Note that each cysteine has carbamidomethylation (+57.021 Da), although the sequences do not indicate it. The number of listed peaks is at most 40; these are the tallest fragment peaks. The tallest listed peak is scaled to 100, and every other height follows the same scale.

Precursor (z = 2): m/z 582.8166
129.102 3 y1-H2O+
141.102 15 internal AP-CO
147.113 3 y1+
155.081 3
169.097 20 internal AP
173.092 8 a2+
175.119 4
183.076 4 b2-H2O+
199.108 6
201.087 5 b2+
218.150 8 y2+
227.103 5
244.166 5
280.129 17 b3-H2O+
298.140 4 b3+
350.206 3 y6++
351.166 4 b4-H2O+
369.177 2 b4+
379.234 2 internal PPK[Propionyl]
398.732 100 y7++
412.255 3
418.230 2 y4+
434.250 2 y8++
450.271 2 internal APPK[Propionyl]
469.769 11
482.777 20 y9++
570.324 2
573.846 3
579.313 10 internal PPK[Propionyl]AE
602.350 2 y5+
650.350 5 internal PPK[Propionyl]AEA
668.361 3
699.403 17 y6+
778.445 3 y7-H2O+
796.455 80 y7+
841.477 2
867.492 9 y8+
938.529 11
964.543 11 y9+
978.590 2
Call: EAPAPPK[Propionyl]AEAK
Conf.: 0.90
Also possible: none
PTMs: propionylation on K7; Precursor mass error: +0.0 ppm; Explained intensity: 86%; Backbone bonds with an ion: 8 of 10; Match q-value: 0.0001; Protein match: Large ribosomal subunit protein uL23 (RPL23A, P62750); Residues: 8-18; Neutral mass: 1163.619 Da

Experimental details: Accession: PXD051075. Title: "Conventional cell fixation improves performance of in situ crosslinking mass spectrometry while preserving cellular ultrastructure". The study covers Escherichia coli and Homo sapiens. Conditions of this sample: strain: A549; material: cells; treatment: 4% formaldehyde fixation; dose: 1 mM labeling reagent; time: 30 min labeling; medium: Ham's F-12K with 10% FBS. enzyme=trypsin. Instrument and fragmentation method: Orbitrap Eclipse, HCD.